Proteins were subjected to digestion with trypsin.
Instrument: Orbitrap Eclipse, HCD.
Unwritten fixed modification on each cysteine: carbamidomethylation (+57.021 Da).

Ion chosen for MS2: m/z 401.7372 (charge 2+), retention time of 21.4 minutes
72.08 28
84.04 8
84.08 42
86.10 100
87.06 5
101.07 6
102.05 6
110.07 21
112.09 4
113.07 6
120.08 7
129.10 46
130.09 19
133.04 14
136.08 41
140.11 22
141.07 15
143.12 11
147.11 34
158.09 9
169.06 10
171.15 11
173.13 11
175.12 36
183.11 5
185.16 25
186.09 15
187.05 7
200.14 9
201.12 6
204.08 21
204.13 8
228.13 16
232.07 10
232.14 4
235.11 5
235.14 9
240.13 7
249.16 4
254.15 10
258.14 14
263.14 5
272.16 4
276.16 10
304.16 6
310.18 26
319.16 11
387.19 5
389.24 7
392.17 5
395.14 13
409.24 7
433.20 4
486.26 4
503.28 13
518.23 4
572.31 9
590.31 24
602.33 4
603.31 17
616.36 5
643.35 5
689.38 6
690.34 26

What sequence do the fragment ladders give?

From precursor m/z 401.7372 and charge 2+, the neutral mass comes to 801.460 Da.

y series (read from the C-terminus; start 19.018, water plus a proton):
y1 147.11: +128.09 = K
y2 204.13: +57.02 = G
y3 319.16: +115.03 = D
y? 503.28: +184.12 = maybe A + L/I; order not shown
y? 590.31: +87.03 = S
y? 689.38: +99.07 = V
From the final y ion to the whole peptide (MH+): 113.09 = L/I

These steps get as far as LVS[gap 184.12]DGK, leaving the gaps open. Any L could be I.

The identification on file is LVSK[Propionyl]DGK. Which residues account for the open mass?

184.12 Da is K[Propionyl], whose residues add up to 184.121.
Whole peptide: calculated 801.460 Da, measured 801.460.

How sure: 0.90
Fragment annotation: 147.11 -> y1 | 204.13 -> y2 | 319.16 -> y3 | 503.28 -> y4 | 590.31 -> y5 | 689.38 -> y6 | 129.10 -> y1-H2O | 130.09 -> y1-NH3 | 486.26 -> y4-NH3 | 572.31 -> y5-H2O | 185.16 -> a2 | 387.19 -> int(SK[Propionyl]D) | 72.08 -> Imm-V | 84.08 -> Imm-K-NH3 | 86.10 -> Imm-L/I